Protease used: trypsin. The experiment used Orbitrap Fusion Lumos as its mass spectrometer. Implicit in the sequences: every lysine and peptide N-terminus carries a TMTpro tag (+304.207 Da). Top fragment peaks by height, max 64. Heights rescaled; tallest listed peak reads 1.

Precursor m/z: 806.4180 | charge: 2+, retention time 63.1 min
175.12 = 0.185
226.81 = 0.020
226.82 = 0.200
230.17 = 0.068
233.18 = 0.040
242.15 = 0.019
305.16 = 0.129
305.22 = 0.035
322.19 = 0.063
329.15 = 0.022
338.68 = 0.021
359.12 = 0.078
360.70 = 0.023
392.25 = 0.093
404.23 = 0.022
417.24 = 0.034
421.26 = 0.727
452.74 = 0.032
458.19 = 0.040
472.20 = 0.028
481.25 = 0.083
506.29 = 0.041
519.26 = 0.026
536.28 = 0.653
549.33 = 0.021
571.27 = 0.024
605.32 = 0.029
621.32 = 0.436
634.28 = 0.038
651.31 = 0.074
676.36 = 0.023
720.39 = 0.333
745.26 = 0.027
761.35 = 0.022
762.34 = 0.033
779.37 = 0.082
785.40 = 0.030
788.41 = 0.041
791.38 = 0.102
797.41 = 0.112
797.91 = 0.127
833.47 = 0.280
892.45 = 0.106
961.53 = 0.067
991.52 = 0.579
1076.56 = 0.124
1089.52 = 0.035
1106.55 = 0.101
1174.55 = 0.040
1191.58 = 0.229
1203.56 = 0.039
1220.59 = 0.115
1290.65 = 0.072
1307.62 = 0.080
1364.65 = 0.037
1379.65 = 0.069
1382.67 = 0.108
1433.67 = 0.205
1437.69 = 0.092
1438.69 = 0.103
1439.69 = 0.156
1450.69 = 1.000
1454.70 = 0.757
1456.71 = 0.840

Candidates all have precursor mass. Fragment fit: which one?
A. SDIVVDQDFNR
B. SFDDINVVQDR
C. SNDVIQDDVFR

C. b and y ions with a match: 3 for A, 3 for B and 19 for C.

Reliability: 99%
Ions assigned: 175.12 -> y(1), 242.15 -> internal-IQ, 305.16 -> y(2)-17, 305.22 -> intact tag, 322.19 -> y(2), 329.15 -> internal-NDV, 359.12 -> internal-QDD, 392.25 -> b(1), 404.23 -> y(3)-17, 421.26 -> y(3), 458.19 -> internal-QDDV, 472.20 -> internal-IQDD, 506.29 -> b(2), 519.26 -> y(4)-17, 536.28 -> y(4), 621.32 -> b(3), 634.28 -> y(5)-17, 651.31 -> y(5), 720.39 -> b(4), 761.35 -> y(6)-18, 762.34 -> y(6)-17, 779.37 -> y(6), 797.41 -> precursor-18(2+), 797.91 -> precursor-17(2+), 833.47 -> b(5), 892.45 -> y(7), 961.53 -> b(6), 991.52 -> y(8), 1076.56 -> b(7), 1089.52 -> y(9)-17, 1106.55 -> y(9), 1174.55 -> b(8)-17, 1191.58 -> b(8), 1203.56 -> y(10)-17, 1220.59 -> y(10), 1290.65 -> b(9)